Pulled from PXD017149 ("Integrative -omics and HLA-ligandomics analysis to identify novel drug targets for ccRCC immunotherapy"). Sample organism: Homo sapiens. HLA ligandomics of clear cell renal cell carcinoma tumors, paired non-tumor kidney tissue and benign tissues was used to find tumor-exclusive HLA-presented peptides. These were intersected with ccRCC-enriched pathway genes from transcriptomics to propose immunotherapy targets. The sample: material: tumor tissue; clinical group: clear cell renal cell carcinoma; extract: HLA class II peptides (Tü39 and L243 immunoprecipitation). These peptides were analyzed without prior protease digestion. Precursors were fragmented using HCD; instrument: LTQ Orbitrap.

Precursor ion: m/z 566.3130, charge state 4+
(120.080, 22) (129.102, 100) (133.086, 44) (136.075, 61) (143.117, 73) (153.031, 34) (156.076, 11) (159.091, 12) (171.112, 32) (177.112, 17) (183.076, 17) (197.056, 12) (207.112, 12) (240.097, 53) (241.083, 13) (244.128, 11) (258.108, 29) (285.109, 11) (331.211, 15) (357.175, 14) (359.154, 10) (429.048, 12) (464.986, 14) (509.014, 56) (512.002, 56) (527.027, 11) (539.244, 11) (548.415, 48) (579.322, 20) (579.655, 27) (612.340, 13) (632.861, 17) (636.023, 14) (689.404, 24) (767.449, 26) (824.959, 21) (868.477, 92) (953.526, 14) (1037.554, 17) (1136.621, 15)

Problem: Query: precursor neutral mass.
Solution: Applying (m/z − 1.00728) × 4 yields 2261.223 Da.

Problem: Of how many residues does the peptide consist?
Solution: Length: 21 residues.

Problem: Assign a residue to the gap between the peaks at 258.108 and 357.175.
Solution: Measured gap 99.067 versus residue mass 99.068: a match to valine (V).

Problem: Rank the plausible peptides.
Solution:
#1 [Acetyl]-ASGVAVSDGVIKVFNDMKVRK	0.99

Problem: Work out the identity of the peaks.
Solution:
  120.080 imm. F
  129.102 y1-H2O
  183.076 b2-H2O
  240.097 b3-H2O
  244.128 int(SGV)
  258.108 b3
  331.211 y5^2+
  357.175 b4
  359.154 int(VSDG)
  579.322 y15^3+
  579.655 y15^3+ M+1
  612.340 y16^3+
  632.861 y10^2+
  636.023 y17^3+
  689.404 y11^2+
  767.449 y13^2+
  824.959 y14^2+
  868.477 y15^2+
  953.526 y17^2+
  1037.554 y8
  1136.621 y9

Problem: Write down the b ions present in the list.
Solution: b3 and b4.

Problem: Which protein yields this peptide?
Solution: Cofilin-1 (CFL1, P23528), residues 2 to 22.

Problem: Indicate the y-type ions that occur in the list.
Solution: y5, y8, y9, y10, y11, y13, y14, y15, y16 and y17.

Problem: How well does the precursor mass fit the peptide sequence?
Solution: theoretical_mz=566.3123; error=+1.2 ppm.